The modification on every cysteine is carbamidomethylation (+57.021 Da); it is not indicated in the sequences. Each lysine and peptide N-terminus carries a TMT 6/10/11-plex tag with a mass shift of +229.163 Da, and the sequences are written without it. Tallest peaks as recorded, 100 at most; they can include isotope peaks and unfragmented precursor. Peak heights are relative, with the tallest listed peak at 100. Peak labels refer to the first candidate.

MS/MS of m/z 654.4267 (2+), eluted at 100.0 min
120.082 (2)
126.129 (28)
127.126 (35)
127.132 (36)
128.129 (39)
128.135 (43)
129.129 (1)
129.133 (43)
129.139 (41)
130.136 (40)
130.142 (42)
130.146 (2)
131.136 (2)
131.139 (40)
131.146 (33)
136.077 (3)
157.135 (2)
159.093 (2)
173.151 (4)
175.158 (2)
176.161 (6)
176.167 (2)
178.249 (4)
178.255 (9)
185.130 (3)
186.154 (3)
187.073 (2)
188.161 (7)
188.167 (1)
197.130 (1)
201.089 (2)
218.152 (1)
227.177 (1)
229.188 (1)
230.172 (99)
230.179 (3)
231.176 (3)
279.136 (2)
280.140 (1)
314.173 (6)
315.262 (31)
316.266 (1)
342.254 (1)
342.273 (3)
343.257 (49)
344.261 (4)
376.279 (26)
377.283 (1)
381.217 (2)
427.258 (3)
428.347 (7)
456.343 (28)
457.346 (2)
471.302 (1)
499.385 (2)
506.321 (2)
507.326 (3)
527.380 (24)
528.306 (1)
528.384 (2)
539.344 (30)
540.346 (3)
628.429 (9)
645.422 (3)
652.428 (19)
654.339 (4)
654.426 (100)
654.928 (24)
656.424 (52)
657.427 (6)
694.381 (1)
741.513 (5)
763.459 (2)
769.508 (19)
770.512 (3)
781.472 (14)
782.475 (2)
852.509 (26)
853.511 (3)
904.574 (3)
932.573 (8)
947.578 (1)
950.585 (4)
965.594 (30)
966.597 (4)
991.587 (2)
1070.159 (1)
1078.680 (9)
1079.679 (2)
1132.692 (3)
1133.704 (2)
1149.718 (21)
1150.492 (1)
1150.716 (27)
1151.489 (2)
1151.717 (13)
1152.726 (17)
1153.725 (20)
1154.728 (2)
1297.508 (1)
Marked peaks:
tag reporter	126.13
tag reporter	127.13
tag reporter	127.13
tag reporter	128.13
tag reporter	128.14
tag reporter	129.13
tag reporter	129.13
tag reporter	129.14
tag reporter	130.14
tag reporter	130.14
tag reporter	130.15
tag reporter	131.14
tag reporter	131.14
tag reporter	131.15
immonium Y	136.08
internal LA-CO	157.14
internal LA	185.13
internal AE	201.09
intact tag	230.17
intact tag+i	231.18
internal LAE	314.17
a1	315.26
a1+i	316.27
b1	343.26
b1+i	344.26
y1	376.28
y1+i	377.28
internal LAEI	427.26
a2	428.35
b2	456.34
b2+i	457.35
a3	499.39
b3	527.38
b3+i	528.38
y2	539.34
y2+i	540.35
a4	628.43
parent-H2O^2	645.42
y3	652.43
parent^2	654.43
parent^2+i	654.93
b4	656.42
b4+i	657.43
a5	741.51
y4-H2O	763.46
b5	769.51
b5+i	770.51
y4	781.47
y4+i	782.48
y5	852.51
y5+i	853.51
a6	904.57
b6	932.57
y6-H2O	947.58
y6	965.59
y6+i	966.60
Likeliest peptide: LLAEIYK (99%)
Modifications: only the fixed ones; Chemical formula: C57[13C]8H108N10[15N]2O15; Calculated mass: 1306.8266 Da; Precursor mass error: +9.3 ppm; Intensity explained: 84%; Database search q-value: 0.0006; Order not fixed by the main ion series: none

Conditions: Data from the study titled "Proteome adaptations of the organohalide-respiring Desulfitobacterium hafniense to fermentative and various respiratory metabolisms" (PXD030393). The sample originates from Desulfitobacterium hafniense DCB-2. Experimental condition: strain: DCB-2; material: cells; extract: OFF-Gel peptide fraction; fraction: 06. Digestion enzyme: trypsin. Spectra from Orbitrap Fusion Lumos, fragmentation method HCD.